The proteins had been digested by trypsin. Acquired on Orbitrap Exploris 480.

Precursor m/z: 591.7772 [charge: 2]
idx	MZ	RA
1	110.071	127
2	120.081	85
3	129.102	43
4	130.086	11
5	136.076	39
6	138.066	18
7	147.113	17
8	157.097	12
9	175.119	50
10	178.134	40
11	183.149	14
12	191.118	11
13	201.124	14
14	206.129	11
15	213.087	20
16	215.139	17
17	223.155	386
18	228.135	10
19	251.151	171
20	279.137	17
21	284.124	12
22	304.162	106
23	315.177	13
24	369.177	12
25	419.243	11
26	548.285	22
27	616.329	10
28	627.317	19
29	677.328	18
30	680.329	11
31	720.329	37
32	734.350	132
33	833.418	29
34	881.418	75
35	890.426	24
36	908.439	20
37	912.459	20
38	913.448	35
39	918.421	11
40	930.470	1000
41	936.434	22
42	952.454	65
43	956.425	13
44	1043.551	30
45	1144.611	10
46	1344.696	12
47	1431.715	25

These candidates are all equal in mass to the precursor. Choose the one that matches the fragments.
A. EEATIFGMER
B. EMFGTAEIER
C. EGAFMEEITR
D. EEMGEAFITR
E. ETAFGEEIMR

E
Matched b and y ions by option: 2 for A, 2 for B, 1 for C, 1 for D and 7 for E.

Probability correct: 99%
Fragment assignments: 175.119 = y_1, 419.243 = y_3, 548.285 = y_4, 677.328 = y_5, 734.350 = y_6, 881.418 = y_7, 952.454 = y_8, 213.087 = b_2-H2O, 284.124 = b_3-H2O, 120.081 = F immonium
Probable second peptide in the scan: HIPLGMLDER/2 at m/z 590.81, with 251.151 = b_2, 304.162 = y_2, 720.329 = y_6, 833.418 = y_7, 930.470 = y_8, 1043.551 = y_9